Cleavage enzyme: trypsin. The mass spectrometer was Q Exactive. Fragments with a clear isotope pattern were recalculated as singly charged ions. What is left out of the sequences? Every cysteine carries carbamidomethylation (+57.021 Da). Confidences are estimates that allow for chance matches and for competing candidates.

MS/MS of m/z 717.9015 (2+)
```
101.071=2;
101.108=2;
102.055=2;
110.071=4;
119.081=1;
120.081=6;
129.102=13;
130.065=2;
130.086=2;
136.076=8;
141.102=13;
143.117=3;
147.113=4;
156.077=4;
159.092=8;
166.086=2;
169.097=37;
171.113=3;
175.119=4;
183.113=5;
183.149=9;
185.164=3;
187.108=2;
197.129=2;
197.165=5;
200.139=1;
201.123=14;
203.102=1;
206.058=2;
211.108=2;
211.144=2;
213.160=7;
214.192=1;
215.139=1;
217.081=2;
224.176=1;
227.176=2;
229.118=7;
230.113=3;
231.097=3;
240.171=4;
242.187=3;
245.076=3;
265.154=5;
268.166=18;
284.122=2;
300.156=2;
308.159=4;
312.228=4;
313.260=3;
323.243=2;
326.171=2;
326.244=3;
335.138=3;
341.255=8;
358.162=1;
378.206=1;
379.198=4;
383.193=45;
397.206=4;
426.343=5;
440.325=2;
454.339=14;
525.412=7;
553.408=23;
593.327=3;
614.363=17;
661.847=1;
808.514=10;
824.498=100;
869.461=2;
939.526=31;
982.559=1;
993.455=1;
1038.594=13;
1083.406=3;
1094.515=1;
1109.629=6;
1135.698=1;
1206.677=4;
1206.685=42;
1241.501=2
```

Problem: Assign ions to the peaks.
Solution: 101.071 = imm Q | 102.055 = a1+ | 141.102 = PA-CO internal | 143.117 = AV-CO internal | 169.097 = PA internal | 171.113 = AV internal | 175.119 = y1+ | 183.149 = PL-CO internal | 197.129 = VP internal | 201.123 = a2+ | 211.108 = b2-H2O+ | 211.144 = PL internal | 215.139 = TI internal | 229.118 = b2+ | 268.166 = VPA internal | 308.159 = b3-H2O+ | 326.171 = b3+ | 379.198 = b4-H2O+ | 383.193 = PAVD internal | 397.206 = b4+ | 593.327 = PAVDPL internal | 614.363 = y5+ | 824.498 = y7+ | 939.526 = y8+ | 1038.594 = y9+ | 1109.629 = y10+ | 1206.685 = y11+

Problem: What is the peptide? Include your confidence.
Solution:
* EVPAVDPLPTIQR (very strong)

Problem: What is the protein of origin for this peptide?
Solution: Opine dehydrogenase domain-containing protein (NEMVEDRAFT_v1g179381, A7RLH1), residues 178 to 190.

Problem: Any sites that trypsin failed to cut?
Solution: Missed cleavages: none.

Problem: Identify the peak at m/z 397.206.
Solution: m/z 397.206 = b4+; the first 4 residues (EVPA), charge 1+.